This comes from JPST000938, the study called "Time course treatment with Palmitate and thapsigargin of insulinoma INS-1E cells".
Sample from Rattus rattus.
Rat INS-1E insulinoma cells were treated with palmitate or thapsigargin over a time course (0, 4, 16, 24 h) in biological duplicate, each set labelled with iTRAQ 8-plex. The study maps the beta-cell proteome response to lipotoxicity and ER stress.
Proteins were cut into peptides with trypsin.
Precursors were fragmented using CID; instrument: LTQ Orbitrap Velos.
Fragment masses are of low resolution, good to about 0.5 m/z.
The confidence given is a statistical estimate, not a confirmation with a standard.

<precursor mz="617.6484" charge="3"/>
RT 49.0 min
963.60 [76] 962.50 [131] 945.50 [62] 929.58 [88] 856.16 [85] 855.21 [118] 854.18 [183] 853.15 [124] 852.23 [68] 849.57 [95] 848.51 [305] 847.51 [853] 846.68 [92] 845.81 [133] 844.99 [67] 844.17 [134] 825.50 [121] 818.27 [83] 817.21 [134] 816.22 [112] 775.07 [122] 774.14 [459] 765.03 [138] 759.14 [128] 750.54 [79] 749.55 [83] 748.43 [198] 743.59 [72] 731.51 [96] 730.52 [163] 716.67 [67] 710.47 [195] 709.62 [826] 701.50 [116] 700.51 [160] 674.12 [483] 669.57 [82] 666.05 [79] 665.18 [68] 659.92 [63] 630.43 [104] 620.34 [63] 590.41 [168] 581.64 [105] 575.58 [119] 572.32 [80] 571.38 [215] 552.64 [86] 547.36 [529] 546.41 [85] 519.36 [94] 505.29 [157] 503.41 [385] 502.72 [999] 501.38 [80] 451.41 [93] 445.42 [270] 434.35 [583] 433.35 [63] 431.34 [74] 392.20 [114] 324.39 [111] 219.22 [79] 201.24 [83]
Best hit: (+304.21)-EGRLEDVENLGC(+57.02)R, 0.99
Share of listed intensity explained: 51%; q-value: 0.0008; Source protein: Anaphase promoting complex subunit 7 (Anapc7, D3ZIT4); Measured neutral mass: 1849.923 Da; Stretches of unproven order: G2-R3, E8-N9, C12-R13
What each peak is:
963.60 [76](y8 13C) 962.50 [131](y8) 945.50 [62](y8-NH3) 929.58 [88](n/a) 856.16 [85](n/a) 855.21 [118](n/a) 854.18 [183](n/a) 853.15 [124](n/a) 852.23 [68](n/a) 849.57 [95](n/a) 848.51 [305](y7 13C) 847.51 [853](y7) 846.68 [92](n/a) 845.81 [133](n/a) 844.99 [67](n/a) 844.17 [134](n/a) 825.50 [121](n/a) 818.27 [83](n/a) 817.21 [134](n/a) 816.22 [112](n/a) 775.07 [122](n/a) 774.14 [459](n/a) 765.03 [138](n/a) 759.14 [128](b11++) 750.54 [79](n/a) 749.55 [83](y6 13C) 748.43 [198](y6) 743.59 [72](b4-NH3) 731.51 [96](n/a) 730.52 [163](b10++) 716.67 [67](n/a) 710.47 [195](n/a) 709.62 [826](y12++) 701.50 [116](n/a) 700.51 [160](n/a) 674.12 [483](b9++) 669.57 [82](n/a) 666.05 [79](n/a) 665.18 [68](n/a) 659.92 [63](n/a) 630.43 [104](b3-NH3) 620.34 [63](n/a) 590.41 [168](n/a) 581.64 [105](n/a) 575.58 [119](n/a) 572.32 [80](n/a) 571.38 [215](n/a) 552.64 [86](b7++) 547.36 [529](n/a) 546.41 [85](y9++) 519.36 [94](n/a) 505.29 [157](y4) 503.41 [385](n/a) 502.72 [999](b6++) 501.38 [80](n/a) 451.41 [93](n/a) 445.42 [270](b5++) 434.35 [583](b1) 433.35 [63](n/a) 431.34 [74](n/a) 392.20 [114](y3) 324.39 [111](b3++) 219.22 [79](n/a) 201.24 [83](n/a)